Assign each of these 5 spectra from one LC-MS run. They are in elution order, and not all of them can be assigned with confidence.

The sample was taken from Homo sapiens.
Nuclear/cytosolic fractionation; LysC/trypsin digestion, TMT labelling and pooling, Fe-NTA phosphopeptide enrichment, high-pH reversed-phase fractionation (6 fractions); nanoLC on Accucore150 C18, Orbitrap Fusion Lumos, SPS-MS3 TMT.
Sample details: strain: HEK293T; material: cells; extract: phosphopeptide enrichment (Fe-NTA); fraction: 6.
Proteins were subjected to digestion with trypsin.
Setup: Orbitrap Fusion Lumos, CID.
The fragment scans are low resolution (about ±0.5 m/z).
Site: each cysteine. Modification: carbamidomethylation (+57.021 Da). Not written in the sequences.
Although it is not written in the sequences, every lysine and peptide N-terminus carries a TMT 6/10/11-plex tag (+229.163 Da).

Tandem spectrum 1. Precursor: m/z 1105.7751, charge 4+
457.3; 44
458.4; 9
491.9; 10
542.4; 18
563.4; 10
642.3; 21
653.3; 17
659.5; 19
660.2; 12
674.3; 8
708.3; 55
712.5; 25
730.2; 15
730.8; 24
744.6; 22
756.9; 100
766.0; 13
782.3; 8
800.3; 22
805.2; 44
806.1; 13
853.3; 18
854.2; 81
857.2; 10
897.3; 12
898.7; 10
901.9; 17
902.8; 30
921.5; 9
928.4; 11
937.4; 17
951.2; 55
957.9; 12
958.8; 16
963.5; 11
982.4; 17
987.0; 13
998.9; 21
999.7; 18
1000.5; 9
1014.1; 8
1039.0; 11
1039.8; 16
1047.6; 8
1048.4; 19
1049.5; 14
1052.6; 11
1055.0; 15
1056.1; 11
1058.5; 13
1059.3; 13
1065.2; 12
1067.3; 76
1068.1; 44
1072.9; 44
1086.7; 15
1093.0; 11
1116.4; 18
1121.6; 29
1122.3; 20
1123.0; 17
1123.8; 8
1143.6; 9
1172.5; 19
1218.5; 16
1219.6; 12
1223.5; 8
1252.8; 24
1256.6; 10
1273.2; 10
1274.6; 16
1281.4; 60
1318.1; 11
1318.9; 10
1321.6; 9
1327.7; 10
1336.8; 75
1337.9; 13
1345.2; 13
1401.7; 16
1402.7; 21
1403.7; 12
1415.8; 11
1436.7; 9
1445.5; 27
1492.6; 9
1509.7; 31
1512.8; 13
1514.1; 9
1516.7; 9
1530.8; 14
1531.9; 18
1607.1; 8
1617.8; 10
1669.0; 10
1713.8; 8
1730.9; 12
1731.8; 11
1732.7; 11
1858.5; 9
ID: QVPVM(+15.99)QGTGMQGASIQGGSQPGGFS(+79.97)PGQNQVTPQDHEK as its M+1 isotope
Assignment confidence: 0.90
Assigned peaks: b2 (457.3); b2 isotope (458.4); y6²⁺ (491.9); y7²⁺ (542.4); y3 (642.3); b4 (653.3); y13²⁺ (854.2); y23³⁺ (897.3); b6 (928.4); y6 (982.4); b9 (1143.6); y21²⁺ (1252.8); b10 (1274.6); y22²⁺ (1281.4); y23²⁺ (1345.2); y24²⁺ (1401.7); b11 (1402.7); b11 isotope (1403.7); y25²⁺ (1445.5); y27²⁺ (1509.7); b13-H2O (1512.8); b13 (1530.8); b14 (1617.8); b31²⁺ or y31-H3PO4²⁺ (1669.0); b15-NH3 (1713.8); b15 (1730.9); b15 isotope (1731.8)

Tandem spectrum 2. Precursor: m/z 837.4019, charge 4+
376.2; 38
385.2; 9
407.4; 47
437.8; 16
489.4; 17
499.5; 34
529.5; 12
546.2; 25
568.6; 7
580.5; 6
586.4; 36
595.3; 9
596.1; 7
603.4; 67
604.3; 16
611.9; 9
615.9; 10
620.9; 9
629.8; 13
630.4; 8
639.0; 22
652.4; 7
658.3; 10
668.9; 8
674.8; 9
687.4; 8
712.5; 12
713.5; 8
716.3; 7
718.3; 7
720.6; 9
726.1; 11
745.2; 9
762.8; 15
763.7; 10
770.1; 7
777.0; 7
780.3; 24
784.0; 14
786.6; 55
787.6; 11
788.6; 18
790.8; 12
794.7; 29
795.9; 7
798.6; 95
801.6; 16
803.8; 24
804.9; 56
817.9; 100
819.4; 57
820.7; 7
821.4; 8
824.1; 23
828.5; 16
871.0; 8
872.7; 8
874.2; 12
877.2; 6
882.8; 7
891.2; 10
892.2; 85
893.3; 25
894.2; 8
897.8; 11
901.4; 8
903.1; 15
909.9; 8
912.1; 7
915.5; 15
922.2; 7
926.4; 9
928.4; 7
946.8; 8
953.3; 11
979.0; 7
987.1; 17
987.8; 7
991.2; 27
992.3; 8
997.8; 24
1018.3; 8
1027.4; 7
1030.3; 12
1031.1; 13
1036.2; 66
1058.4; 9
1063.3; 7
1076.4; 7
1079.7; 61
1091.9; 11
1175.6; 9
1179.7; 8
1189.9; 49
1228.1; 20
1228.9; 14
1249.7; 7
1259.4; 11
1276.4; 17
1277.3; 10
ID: MQN(+0.98)NSSPSISPNTSFTSDGS(+79.97)PSPLGGIK
Assignment confidence: 0.60
Other candidates: MQNN(+0.98)SSPSISPNTSFTSDGS(+79.97)PSPLGGIK, 0.15; MQ(+0.98)NNSSPSISPNTSFTSDGS(+79.97)PSPLGGIK, 0.15
Assigned peaks, taking the likeliest candidate: y1 (376.2); y6²⁺ (407.4); y2 (489.4); y8²⁺ (499.5); y3 (546.2); y4 (603.4); y11²⁺ (668.9); y12²⁺ (712.5); y5 (716.3); b4 (718.3); y15-H2O²⁺ (871.0); b6 (892.2); b6 isotope (893.3); b15²⁺ (912.1); y18²⁺ (1036.2); b8-H2O (1058.4); b18²⁺ (1063.3); b8 (1076.4); y19²⁺ (1079.7); b19²⁺ (1091.9); y21²⁺ (1179.7); y22²⁺ (1228.1); b10 (1276.4); b10 isotope (1277.3)

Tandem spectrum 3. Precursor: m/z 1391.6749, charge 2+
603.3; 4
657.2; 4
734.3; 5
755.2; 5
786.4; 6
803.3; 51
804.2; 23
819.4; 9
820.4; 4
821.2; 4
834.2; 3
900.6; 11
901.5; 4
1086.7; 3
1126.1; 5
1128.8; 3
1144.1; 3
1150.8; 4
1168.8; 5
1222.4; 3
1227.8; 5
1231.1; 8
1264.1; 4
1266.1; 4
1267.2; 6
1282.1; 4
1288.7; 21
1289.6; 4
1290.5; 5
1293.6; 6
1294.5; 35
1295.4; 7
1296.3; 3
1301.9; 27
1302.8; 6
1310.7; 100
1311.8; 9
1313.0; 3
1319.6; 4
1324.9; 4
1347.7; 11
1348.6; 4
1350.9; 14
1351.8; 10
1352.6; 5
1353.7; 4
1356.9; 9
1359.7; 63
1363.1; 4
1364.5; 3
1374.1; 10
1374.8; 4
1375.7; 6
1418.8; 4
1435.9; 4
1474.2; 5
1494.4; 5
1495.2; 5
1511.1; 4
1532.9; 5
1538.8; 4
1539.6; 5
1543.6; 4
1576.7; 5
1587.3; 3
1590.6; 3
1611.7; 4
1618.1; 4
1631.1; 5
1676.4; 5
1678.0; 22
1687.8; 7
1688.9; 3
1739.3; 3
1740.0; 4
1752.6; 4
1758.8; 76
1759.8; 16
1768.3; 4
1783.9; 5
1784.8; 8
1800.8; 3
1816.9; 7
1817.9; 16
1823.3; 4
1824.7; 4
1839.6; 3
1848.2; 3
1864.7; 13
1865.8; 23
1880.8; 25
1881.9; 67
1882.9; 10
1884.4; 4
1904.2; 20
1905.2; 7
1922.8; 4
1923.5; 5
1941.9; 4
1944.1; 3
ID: QMNMS(+79.97)PPPGNAGPVIM(+15.99)SIEEK as its M+1 isotope
Assignment confidence: 0.80
Assigned peaks: b3 (603.3); b4 (734.3); b5-H3PO4 (803.3); b5-H3PO4 isotope (804.2); b6-H3PO4 (900.6); y10 (1347.7); y10 isotope (1348.6); y11 (1418.8); y12 (1532.9); b14 (1687.8); b14 isotope (1688.9); b15 (1800.8); y16 (1880.8)

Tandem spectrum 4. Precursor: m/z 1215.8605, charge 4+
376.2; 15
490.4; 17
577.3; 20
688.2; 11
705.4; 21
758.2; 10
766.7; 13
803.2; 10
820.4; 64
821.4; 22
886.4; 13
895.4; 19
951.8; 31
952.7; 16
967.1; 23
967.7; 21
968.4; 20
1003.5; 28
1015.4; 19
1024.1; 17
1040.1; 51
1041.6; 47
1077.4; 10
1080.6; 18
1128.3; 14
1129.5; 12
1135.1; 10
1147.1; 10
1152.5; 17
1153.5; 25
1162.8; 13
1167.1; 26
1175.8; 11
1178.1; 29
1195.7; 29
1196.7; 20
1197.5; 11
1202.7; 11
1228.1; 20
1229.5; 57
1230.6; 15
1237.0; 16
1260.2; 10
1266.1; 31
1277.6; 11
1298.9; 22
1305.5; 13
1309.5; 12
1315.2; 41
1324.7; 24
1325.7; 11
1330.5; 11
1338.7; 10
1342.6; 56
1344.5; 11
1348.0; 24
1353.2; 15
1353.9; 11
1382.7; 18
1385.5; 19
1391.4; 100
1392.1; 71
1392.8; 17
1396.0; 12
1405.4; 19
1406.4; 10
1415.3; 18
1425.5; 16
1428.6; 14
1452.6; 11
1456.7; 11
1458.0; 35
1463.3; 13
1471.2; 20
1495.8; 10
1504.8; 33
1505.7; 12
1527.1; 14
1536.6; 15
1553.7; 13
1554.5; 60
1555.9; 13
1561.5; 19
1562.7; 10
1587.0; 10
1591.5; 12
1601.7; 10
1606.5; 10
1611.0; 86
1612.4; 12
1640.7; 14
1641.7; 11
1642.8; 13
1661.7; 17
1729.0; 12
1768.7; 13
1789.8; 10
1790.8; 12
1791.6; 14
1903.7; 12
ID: EQLSAQELM(+15.99)ESGLQIQKS(+79.97)PEPEVLSTQEDLFDQSNK as its M+1 isotope
Assignment confidence: 0.75
Other candidates: EQLSAQELM(+15.99)ESGLQIQ(+0.98)KS(+79.97)PEPEVLSTQEDLFDQSNK, 0.10; EQLSAQELM(+15.99)ESGLQIQKS(+79.97)PEPEVLSTQ(+0.98)EDLFDQSNK, 0.05
The extra dalton could be deamidation or an isotope peak.
Assigned peaks, taking the likeliest candidate: y1 (376.2); y2 (490.4); y3 (577.3); y4 (705.4); y5 (820.4); y5 isotope (821.4); b6 (886.4); y6 (967.7); b7 (1015.4); y16²⁺ (1040.1); y7 (1080.6); y18²⁺ (1153.5); y8 (1195.7); y8 isotope (1196.7); b18-H3PO4²⁺ (1229.5); y19²⁺ (1237.0); y9 (1324.7); y9 isotope (1325.7); b20-H3PO4²⁺ (1342.6); b20²⁺ (1391.4); y32³⁺ (1392.1); y20²⁺ (1415.3); y10 or y34-H2O³⁺ (1452.6); y11 (1553.7); b24-H3PO4²⁺ (1561.5); y12 (1640.7); y12 isotope (1641.7); b13 (1661.7); b27²⁺ (1768.7); b14 (1789.8); b14 isotope (1790.8)

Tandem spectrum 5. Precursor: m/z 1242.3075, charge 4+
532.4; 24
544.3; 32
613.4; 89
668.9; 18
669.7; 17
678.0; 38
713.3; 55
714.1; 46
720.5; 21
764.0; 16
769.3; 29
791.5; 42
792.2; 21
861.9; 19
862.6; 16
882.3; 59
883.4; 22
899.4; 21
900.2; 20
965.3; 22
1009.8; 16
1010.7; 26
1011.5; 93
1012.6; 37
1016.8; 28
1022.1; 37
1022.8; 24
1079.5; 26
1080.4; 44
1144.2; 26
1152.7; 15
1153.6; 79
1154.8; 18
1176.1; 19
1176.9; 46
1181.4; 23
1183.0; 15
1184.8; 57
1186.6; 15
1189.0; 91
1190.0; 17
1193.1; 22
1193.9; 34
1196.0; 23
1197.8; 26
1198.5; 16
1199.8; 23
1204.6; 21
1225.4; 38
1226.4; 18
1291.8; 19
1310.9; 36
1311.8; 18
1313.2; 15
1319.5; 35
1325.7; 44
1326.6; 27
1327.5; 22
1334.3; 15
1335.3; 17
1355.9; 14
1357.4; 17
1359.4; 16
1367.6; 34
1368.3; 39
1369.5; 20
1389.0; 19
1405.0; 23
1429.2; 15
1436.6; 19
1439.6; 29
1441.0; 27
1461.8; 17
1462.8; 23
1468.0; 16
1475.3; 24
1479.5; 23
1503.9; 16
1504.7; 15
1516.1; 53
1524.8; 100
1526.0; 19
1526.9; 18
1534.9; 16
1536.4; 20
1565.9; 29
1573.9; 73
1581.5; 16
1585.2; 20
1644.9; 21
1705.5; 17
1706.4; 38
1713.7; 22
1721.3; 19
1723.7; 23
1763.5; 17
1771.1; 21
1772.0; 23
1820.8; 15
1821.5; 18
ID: LSNPQIEWQNST(+79.97)IDS(+79.97)EDGEQFDNMTDGVAEPMHGSLAGVK as its M+1 isotope
Assignment confidence: 0.45
Other candidates: LSNPQIEWQNS(+79.97)TIDS(+79.97)EDGEQFDNMTDGVAEPMHGSLAGVK as its M+1 isotope, 0.30; LSNPQIEWQNS(+79.97)T(+79.97)IDSEDGEQFDNMTDGVAEPMHGSLAGVK as its M+1 isotope, 0.15
Localization is not certain.
Assigned peaks, taking the likeliest candidate: y3 (532.4); b3 (544.3); y10²⁺ or a4 (613.4); y11²⁺ (678.0); y12²⁺ (713.3); b5 (769.3); y14²⁺ (791.5); b6 (882.3); b6 isotope (883.4); b7 (1011.5); b7 isotope (1012.6); y18²⁺ (1022.1); y19²⁺ (1079.5); b8 (1197.8); y10 (1225.4); y10 isotope (1226.4); b9 (1325.7); b9 isotope (1326.6); y24²⁺ (1367.6); b10 (1439.6); y26²⁺ (1516.1); y13 (1524.8); b27²⁺ (1721.3); b13 or y31²⁺ (1820.8)